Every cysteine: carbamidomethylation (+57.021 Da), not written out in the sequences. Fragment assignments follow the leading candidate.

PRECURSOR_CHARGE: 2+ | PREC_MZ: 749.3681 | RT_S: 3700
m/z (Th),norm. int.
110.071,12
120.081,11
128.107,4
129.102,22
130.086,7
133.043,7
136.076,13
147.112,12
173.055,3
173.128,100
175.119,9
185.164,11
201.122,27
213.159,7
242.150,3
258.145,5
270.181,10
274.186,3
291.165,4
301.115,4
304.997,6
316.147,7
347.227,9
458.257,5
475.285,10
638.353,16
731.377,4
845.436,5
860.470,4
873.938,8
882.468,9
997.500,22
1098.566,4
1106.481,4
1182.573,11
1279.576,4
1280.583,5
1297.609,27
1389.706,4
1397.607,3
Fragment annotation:
147.112,y1+
347.227,y3+
475.285,y4+
638.353,y5+
882.468,y7+
997.500,y8+
1182.573,y10+
1297.609,y11+
201.122,b2+
316.147,b3+
129.102,y1-H2O+
130.086,y1-NH3+
458.257,y4-NH3+
1279.576,y11-H2O+
1280.583,y11-NH3+
173.128,a2+
173.055,internal DG
301.115,internal DGQ
136.076,Y immonium
Peptide: TVDGQDMLYQSLK [firm]
Modified residues: none; Formula: C64H104N16O23S; Share of listed intensity explained: 71%; Backbone bonds with an ion: 8 of 12; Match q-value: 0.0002; Precursor neutral mass: 1496.722 Da

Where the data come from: The digest was prepared with trypsin. The instrument was Q Exactive HF-X, and the fragmentation method was HCD.